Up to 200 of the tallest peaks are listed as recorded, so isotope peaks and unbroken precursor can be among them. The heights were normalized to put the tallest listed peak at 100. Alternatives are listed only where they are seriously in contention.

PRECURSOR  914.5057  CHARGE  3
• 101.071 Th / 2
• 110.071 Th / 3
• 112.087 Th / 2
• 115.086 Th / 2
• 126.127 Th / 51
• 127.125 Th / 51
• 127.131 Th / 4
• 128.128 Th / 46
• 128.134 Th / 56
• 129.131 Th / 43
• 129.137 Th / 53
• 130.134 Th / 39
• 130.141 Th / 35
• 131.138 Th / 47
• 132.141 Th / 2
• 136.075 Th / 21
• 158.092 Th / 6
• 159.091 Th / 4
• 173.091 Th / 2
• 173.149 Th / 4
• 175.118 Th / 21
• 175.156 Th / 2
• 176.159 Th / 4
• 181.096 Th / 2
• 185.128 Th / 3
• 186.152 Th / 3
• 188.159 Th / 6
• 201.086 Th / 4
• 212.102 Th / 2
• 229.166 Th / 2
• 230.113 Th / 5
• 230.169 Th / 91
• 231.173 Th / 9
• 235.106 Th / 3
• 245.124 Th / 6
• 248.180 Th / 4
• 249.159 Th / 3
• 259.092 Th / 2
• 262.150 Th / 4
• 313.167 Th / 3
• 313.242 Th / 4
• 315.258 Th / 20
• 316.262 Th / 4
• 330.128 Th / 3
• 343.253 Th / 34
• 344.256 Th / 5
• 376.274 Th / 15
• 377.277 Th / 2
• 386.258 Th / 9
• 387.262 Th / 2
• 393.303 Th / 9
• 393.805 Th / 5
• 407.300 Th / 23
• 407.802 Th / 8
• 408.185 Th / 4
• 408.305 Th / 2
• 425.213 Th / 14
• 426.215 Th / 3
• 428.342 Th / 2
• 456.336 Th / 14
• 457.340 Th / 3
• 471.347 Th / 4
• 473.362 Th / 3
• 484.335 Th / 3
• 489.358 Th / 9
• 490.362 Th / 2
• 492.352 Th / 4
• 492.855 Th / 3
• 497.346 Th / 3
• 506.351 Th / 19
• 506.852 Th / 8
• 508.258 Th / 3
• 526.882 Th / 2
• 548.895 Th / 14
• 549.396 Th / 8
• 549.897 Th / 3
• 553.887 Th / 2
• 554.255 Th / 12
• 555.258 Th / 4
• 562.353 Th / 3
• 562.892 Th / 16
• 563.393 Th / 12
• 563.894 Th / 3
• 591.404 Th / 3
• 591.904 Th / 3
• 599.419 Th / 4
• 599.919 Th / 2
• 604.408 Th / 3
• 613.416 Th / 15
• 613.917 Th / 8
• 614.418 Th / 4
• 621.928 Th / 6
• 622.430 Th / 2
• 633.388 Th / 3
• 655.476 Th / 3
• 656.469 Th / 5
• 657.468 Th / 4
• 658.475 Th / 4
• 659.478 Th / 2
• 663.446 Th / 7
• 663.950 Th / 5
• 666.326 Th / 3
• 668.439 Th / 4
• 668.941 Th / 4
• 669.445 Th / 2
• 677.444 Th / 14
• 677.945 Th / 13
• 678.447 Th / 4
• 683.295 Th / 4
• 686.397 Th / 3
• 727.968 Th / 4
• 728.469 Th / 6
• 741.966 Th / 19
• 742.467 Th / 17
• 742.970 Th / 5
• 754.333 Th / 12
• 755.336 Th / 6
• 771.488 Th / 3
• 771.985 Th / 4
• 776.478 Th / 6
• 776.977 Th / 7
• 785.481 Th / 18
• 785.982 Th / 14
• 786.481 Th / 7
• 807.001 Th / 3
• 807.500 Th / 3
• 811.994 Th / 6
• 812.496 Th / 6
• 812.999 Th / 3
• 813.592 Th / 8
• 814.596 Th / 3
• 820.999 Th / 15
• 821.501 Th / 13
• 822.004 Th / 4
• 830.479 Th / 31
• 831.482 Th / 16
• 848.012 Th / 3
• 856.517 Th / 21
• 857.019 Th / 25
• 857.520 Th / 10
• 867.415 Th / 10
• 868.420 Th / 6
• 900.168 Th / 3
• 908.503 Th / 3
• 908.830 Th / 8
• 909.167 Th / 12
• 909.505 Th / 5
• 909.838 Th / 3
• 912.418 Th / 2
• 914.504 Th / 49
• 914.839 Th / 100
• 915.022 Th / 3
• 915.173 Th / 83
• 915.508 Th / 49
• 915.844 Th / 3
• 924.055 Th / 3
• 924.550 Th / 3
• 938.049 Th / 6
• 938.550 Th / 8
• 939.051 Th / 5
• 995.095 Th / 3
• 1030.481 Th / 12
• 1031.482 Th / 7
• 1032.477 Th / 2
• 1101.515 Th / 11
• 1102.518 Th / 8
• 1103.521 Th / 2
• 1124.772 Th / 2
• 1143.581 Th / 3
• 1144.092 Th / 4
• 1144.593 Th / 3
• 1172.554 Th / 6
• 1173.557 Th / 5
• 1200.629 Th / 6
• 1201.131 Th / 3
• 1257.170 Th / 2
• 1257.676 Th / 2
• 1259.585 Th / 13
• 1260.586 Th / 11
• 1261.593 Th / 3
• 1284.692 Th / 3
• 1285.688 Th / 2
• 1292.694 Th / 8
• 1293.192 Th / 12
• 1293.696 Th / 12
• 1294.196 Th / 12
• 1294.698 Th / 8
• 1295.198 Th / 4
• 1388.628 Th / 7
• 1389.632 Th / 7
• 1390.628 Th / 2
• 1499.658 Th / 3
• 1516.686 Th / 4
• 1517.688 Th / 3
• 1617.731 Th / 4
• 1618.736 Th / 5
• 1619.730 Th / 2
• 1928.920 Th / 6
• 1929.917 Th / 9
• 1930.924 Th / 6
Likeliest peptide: (tmt)-IIK(tmt)PTLTQESAAYIAEEYSR
Confidence: very high
Theoretical neutral mass: 2740.5053 Da
Precursor error: -3.7 ppm
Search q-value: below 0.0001
Annotated peaks: 175.118 = y1 | 262.150 = y2 | 425.213 = y3 | 554.255 = y4 | 683.295 = y5 | 754.333 = y6 | 867.415 = y7 | 1030.481 = y8 | 1101.515 = y9 | 1172.554 = y10 | 1259.585 = y11 | 1388.628 = y12 | 1516.686 = y13 | 1617.731 = y14 | 1928.920 = y17 | 1143.581 = y18++ | 343.253 = b1 | 456.336 = b2 | 813.592 = b3 | 407.300 = b3++ | 506.351 = b5++ | 1124.772 = b6 | 562.892 = b6++ | 613.416 = b7++ | 677.444 = b8++ | 741.966 = b9++ | 785.481 = b10++ | 820.999 = b11++ | 856.517 = b12++ | 938.049 = b13++ | 158.092 = y1-NH3 | 245.124 = y2-NH3 | 408.185 = y3-NH3 | 1499.658 = y13-NH3 | 497.346 = b5-H2O++ | 553.887 = b6-H2O++ | 604.408 = b7-H2O++ | 668.439 = b8-H2O++ | 776.478 = b10-H2O++ | 811.994 = b11-H2O++ | 848.012 = b12-NH3++ | 315.258 = a1 | 428.342 = a2 | 908.503 = p-H2O+++ | 908.830 = p-NH3+++ | 914.504 = p+++ | 173.091 = int. AE-CO | 185.128 = int. IA | 201.086 = int. AE | 212.102 = int. TQ-H2O | 230.113 = int. TQ | 235.106 = int. AY | 259.092 = int. EE | 330.128 = int. AEE | 471.347 = int. IK(tmt) | 669.445 = int. IK(tmt)PT | 101.071 = imm(Q) | 112.087 = imm(R-NH3) | 136.075 = imm(Y) | 230.169 = tag ion | 126.127 = reporter ion | 127.125 = reporter ion | 127.131 = reporter ion | 128.128 = reporter ion | 128.134 = reporter ion | 129.131 = reporter ion | 129.137 = reporter ion | 130.134 = reporter ion | 130.141 = reporter ion | 131.138 = reporter ion | 132.141 = reporter ion isotope | 231.173 = tag ion isotope | 316.262 = a1 isotope | 344.256 = b1 isotope | 407.802 = b3++ isotope | 408.305 = b3++ 2nd isotope | 426.215 = y3 isotope | 457.340 = b2 isotope | 506.852 = b5++ isotope | 555.258 = y4 isotope | 563.393 = b6++ isotope | 563.894 = b6++ 2nd isotope | 613.917 = b7++ isotope | 614.418 = b7++ 2nd isotope | 668.941 = b8-H2O++ isotope | 677.945 = b8++ isotope | 678.447 = b8++ 2nd isotope | 742.467 = b9++ isotope | 742.970 = b9++ 2nd isotope | 755.336 = y6 isotope | 776.977 = b10-H2O++ isotope | 785.982 = b10++ isotope | 786.481 = b10++ 2nd isotope | 812.496 = b11-H2O++ isotope | 812.999 = b11-H2O++ 2nd isotope | 814.596 = b3 isotope | 821.501 = b11++ isotope | 822.004 = b11++ 2nd isotope | 857.019 = b12++ isotope | 857.520 = b12++ 2nd isotope | 868.420 = y7 isotope | 909.167 = p-NH3+++ isotope | 909.505 = p-NH3+++ 2nd isotope | 909.838 = p-NH3+++ 3rd isotope | 914.839 = p+++ isotope | 915.173 = p+++ 2nd isotope | 915.508 = p+++ 3rd isotope | 938.550 = b13++ isotope | 939.051 = b13++ 2nd isotope | 1031.482 = y8 isotope | 1032.477 = y8 2nd isotope | 1102.518 = y9 isotope | 1103.521 = y9 2nd isotope | 1144.092 = y18++ isotope | 1144.593 = y18++ 2nd isotope | 1173.557 = y10 isotope | 1260.586 = y11 isotope | 1261.593 = y11 2nd isotope | 1389.632 = y12 isotope | 1390.628 = y12 2nd isotope | 1517.688 = y13 isotope | 1618.736 = y14 isotope | 1619.730 = y14 2nd isotope | 1929.917 = y17 isotope | 1930.924 = y17 2nd isotope

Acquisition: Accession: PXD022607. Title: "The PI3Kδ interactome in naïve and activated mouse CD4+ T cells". The sample under study is from Mus musculus. The sample: material: CD4+ T cell blasts; extract: streptavidin affinity purification; mixed: p110δ-AviTag vs control pull-down, unstimulated vs TCR-stimulated. The proteins underwent trypsin digestion. Instrument used: Q Exactive Plus. Fragmentation used: HCD.